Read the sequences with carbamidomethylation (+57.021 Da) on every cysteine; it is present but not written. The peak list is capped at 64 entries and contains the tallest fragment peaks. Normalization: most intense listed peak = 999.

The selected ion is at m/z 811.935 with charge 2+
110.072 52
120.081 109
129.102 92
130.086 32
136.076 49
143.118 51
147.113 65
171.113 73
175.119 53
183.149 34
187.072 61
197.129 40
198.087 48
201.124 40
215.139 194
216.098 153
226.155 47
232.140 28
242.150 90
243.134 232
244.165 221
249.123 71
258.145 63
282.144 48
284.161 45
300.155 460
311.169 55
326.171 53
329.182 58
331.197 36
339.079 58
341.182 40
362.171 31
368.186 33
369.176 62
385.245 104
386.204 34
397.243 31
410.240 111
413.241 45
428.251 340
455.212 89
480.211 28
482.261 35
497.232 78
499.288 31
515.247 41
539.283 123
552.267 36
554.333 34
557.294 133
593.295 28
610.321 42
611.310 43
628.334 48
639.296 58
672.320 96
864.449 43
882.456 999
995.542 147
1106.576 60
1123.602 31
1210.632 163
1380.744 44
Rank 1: IEGLSQIPIDEPSPK (99%)
Mods: none | Chemical formula: C72H119N17O25 | Intensity explained: 84% | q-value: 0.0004 | Stretches of unproven order: I1-E2, P8-I9
Fragment ions: y1-H2O = 129.102 | y1-NH3 = 130.086 | int(GL-CO) = 143.118 | y1 = 147.113 | int(GL) = 171.113 | int(EG) = 187.072 | int(SQ-H2O) = 198.087 | int(LS) = 201.124 | a2 = 215.139 | int(SQ) = 216.098 | y2-H2O = 226.155 | int(QI) = 242.150 | b2 = 243.134 | y2 = 244.165 | int(GLS) = 258.145 | b3-H2O = 282.144 | b3 = 300.155 | int(LSQ-H2O) = 311.169 | int(PID) = 326.171 | int(LSQ) = 329.182 | y3 = 331.197 | a4 = 385.245 | int(GLSQ) = 386.204 | y4-H2O = 410.240 | b4 = 413.241 | y4 = 428.251 | int(PIDE) = 455.212 | b5-H2O = 482.261 | y5-H2O = 539.283 | int(PIDEP) = 552.267 | y5 = 557.294 | b6-H2O = 610.321 | b6-NH3 = 611.310 | b6 = 628.334 | int(PIDEPS) = 639.296 | y6 = 672.320 | y8-H2O = 864.449 | y8 = 882.456 | y9 = 995.542 | y10-NH3 = 1106.576 | y10 = 1123.602 | y11 = 1210.632 | y13 = 1380.744

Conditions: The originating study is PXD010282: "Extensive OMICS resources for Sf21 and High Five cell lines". Species in the dataset: Spodoptera frugiperda and Trichoplusia ni. Recorded for this sample: strain: Sf21; material: cells; extract: tryptic peptides, high pH reversed-phase prefractionated; method: MaxQuant Andromeda peak list, HCD FTMS. Protease: trypsin. Note that fragments of known charge are reported as if singly charged.